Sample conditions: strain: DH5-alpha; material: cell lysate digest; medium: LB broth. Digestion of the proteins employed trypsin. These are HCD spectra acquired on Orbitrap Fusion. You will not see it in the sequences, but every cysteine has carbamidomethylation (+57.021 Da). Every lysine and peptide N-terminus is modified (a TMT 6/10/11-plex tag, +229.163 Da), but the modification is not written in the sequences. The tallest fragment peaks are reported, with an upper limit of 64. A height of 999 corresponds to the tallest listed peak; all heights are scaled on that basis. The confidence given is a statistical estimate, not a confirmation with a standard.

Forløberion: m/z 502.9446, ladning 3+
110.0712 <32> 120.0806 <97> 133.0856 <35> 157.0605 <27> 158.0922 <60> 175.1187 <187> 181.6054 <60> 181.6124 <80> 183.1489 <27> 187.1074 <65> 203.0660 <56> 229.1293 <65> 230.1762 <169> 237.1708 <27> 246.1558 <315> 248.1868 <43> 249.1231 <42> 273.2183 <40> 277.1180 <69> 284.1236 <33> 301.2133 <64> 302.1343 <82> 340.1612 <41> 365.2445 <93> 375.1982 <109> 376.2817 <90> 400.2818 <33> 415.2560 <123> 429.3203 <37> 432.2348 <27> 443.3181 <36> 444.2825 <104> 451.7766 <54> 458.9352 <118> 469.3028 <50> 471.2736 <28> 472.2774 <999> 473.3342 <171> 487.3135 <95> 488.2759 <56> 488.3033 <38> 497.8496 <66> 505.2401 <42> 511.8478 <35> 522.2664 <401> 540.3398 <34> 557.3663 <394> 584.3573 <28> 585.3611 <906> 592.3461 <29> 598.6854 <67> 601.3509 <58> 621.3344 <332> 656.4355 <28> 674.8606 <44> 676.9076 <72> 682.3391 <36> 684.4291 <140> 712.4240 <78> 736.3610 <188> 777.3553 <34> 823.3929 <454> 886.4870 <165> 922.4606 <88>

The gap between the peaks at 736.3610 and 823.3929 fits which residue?
A residue mass of 87.0320, that of serine (S), matches the observed gap of 87.0319.

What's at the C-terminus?
R, that is, arginine.

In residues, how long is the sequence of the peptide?
The peptide has 12 residues.

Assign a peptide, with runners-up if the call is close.
ANGLVSDVFEAR - very high

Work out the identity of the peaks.
175.1187 y1
246.1558 y2
375.1982 y3
522.2664 y4
621.3344 y5
736.3610 y6
823.3929 y7
922.4606 y8
585.3611 b4
684.4291 b5
886.4870 b7
158.0922 y1-NH3
229.1293 y2-NH3
505.2401 y4-NH3
187.1074 VS internal
203.0660 SD internal
249.1231 FE-CO internal
277.1180 FE internal
284.1236 VSD-H2O internal
302.1343 VSD internal
120.0806 immonium F

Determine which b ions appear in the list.
b4, b5 and b7.

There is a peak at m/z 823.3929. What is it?
The peak at m/z 823.3929 is y7: the last 7 residues (SDVFEAR), charge 1+.